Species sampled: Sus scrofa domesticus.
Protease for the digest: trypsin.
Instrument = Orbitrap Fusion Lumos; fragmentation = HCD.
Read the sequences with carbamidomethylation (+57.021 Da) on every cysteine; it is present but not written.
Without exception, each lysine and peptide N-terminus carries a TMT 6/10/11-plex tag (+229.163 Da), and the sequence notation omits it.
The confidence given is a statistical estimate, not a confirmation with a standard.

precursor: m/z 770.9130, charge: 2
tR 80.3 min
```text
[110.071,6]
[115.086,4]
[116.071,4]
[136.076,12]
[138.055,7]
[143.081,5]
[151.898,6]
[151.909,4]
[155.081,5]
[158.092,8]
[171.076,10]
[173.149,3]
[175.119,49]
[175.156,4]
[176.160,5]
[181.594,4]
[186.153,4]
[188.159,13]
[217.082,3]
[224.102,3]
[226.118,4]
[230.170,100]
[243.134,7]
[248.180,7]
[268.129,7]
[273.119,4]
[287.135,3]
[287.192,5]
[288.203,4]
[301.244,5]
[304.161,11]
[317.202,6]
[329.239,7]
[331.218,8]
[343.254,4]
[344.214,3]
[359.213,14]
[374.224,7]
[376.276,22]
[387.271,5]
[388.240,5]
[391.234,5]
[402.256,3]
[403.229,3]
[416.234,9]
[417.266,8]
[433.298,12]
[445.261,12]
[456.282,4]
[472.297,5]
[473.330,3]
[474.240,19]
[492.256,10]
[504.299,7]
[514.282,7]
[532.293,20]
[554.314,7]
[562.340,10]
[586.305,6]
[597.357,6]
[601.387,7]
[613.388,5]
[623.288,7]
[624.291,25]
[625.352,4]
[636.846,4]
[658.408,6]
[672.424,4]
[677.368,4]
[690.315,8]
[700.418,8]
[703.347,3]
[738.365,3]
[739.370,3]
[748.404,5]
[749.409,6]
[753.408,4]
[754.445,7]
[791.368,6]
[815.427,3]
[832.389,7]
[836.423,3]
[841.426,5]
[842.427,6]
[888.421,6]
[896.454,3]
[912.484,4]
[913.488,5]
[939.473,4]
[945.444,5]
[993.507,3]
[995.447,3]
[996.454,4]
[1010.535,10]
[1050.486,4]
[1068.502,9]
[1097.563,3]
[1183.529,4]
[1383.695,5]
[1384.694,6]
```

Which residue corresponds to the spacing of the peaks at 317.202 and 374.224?
The residue mass of glycine (G) is 57.021, which matches the gap of 57.022.

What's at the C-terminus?
Arginine, i.e. R.

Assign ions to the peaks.
- 158.092: y1-NH3
- 175.119: y1
- 230.170: tag ion
- 273.119: y2-NH3
- 317.202: b1
- 374.224: b2
- 403.229: y3
- 417.266: a3
- 445.261: b3
- 504.299: a4
- 514.282: b4-H2O
- 532.293: b4
- 815.427: y7
- 912.484: y8
- 913.488: y8 isotope

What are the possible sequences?
* SGASPPPVSELDR (confident)

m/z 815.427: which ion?
Ion: y7. m/z: 815.427. Corresponds to the last 7 residues (PVSELDR), charge 1+.

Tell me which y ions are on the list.
y1, y3, y7 and y8.